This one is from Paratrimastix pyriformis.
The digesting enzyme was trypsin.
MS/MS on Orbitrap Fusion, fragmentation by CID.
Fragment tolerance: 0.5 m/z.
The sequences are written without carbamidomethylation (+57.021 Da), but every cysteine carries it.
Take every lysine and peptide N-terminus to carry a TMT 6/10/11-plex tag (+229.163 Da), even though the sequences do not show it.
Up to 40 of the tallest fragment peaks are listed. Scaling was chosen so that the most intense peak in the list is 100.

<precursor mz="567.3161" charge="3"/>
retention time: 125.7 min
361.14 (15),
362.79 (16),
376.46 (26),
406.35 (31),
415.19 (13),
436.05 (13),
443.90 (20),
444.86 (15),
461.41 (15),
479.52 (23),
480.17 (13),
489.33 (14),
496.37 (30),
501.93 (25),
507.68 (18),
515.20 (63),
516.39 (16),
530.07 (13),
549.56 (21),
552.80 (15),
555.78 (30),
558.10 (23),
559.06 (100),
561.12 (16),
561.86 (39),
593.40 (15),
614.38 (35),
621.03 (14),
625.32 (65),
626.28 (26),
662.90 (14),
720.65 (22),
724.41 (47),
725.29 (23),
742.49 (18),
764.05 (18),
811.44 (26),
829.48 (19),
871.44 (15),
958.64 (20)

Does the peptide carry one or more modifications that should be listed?
Nope.

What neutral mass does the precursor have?
Applying (m/z − 1.00728) × 3 yields 1698.926 Da.

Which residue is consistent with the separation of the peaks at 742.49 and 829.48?
They sit 86.99 apart, and that matches serine (S) (residue mass 87.03).

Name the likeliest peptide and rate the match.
{"IGDVQSFVEHLAR": "99%"}

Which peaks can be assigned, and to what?
625.32 = y5, 515.20 = b3, 724.41 = y6, 614.38 = b4, 406.35 = b6-H2O++, 496.37 = y4, 626.28 = y5 13C, 811.44 = b6-H2O, 725.29 = y6 13C, 829.48 = b6, 742.49 = b5, 362.79 = y6++, 516.39 = b3 13C, 871.44 = y7, 593.40 = y10++, 415.19 = b6++